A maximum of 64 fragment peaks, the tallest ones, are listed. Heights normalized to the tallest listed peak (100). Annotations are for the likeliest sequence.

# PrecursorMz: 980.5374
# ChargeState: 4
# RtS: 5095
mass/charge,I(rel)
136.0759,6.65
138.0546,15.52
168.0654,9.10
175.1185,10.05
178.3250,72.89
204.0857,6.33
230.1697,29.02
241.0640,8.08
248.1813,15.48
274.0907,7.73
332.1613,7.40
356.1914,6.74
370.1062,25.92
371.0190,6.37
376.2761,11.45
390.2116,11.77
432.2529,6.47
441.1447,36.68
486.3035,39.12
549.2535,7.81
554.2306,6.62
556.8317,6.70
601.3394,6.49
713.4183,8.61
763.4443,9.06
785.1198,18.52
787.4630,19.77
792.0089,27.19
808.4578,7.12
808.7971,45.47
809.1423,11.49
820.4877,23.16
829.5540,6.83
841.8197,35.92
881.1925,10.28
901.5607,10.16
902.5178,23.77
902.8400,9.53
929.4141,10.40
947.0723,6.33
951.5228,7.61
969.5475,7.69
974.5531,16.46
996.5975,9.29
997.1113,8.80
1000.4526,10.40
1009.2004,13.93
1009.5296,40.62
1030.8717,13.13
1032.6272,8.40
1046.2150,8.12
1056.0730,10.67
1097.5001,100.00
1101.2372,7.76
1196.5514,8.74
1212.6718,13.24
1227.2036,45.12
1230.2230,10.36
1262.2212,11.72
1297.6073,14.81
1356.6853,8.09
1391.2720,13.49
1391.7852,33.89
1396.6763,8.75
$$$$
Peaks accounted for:
- 175.12: y1
- 390.21: y3
- 929.41: y7
- 1000.45: y8
- 1097.50: y9
- 549.25: y9²⁺
- 1196.55: y10
- 1297.61: y11
- 1396.68: y12
- 432.25: b3²⁺
- 713.42: b13³⁺
- 785.12: b15³⁺
- 1212.67: b16²⁺
- 808.80: b16³⁺
- 1262.22: b17²⁺
- 841.82: b17³⁺
- 332.16: internal PAY
- 136.08: imm. Y
- 230.17: whole tag
Proposed peptide: (tmt)-M(ox)K(tmt)EIAEAYLGK(tmt)TVTNAVVTVPAYFNDSQR
Estimated confidence: 90%
Mods: a TMT 6/10/11-plex tag on the N-terminus, oxidation on M1, a TMT 6/10/11-plex tag on K2 and a TMT 6/10/11-plex tag on K11
Calculated monoisotopic mass: 3918.1170 Da
Precursor error: +0.9 ppm
Intensity explained: 34%
Cleavages seen: 12 of 28
Species: Homo sapiens
Observed mass: 3918.120 Da

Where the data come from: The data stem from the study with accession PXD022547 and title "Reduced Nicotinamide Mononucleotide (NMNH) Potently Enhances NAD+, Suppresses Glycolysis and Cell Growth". The sample was sourced from Homo sapiens. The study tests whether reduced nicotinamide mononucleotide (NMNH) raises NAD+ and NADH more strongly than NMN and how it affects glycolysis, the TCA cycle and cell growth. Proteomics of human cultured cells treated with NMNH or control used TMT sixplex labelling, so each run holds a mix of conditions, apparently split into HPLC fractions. The protease here was trypsin. For these measurements the instrument was Orbitrap Fusion Lumos and fragmentation was done by HCD.